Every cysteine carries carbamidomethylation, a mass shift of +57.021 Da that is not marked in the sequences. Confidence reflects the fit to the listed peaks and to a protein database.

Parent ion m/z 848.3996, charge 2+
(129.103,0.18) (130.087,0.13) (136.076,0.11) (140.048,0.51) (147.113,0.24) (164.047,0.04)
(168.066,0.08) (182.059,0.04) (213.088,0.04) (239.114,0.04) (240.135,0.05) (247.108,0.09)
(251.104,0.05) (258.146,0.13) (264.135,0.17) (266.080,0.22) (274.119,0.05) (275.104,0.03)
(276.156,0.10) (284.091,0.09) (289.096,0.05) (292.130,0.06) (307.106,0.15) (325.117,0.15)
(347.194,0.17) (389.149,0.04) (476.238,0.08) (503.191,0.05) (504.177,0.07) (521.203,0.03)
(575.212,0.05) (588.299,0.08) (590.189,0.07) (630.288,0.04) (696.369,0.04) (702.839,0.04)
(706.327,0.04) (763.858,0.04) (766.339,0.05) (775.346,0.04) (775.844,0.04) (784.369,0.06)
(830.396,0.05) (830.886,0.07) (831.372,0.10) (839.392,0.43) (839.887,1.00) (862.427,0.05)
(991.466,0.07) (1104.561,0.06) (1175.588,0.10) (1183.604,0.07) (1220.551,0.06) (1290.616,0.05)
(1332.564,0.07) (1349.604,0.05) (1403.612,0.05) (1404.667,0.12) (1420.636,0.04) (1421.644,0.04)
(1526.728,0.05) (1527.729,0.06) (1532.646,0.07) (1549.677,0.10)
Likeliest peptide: QYNDALERTEEAEK - 0.99
PTMs: none; Precursor error: +5.8 ppm; Backbone bonds with an ion: 12 of 13; Species: Nematostella vectensis
Peak identities: precursor-NH3(2+) 839.887, precursor-H2O(2+) 839.392, y1 147.113, y1-H2O 129.103, a2 264.135, y3 347.194, y1-NH3 130.087, y2-H2O 258.146, y12 1404.667, Imm-Y 136.076, y2 276.156, b13 1549.677, y10 1175.588, y10(2+) 588.299, y4 476.238, y8 991.466, b4-NH3 504.177, b13-NH3 1532.646, b11-NH3 1332.564, y13(2+) 784.369, b10 1220.551, b2 292.130, y9 1104.561, y7 862.427, y11 1290.616, b13-H2O(2+) 766.339, b5-NH3 575.212, b11 1349.604, b12-NH3 1403.612, b4-H2O 503.191, b2-H2O 274.119, b12 isotope 1421.644, b12 1420.636, y13-NH3(2+) 775.844, y12(2+) 702.839, y6 706.327, b3-NH3 389.149, b13(2+) 775.346, b2-NH3 275.104, b4 521.203

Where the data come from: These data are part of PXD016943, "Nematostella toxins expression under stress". Sampled organism(s): Nematostella vectensis. Three female polyps per tube frozen in liquid nitrogen, lysed in 8 M urea/400 mM ammonium bicarbonate, centrifuged, BCA assay; 10 µg protein analysed by LC-MS/MS on Q Exactive Plus, label-free quantification, technical triplicates. Recorded for this sample: material: whole polyps (3 females pooled); strain: North Carolina population; treatment: control (20 °C, normal conditions). Digestion enzyme: trypsin. Acquired with HCD fragmentation.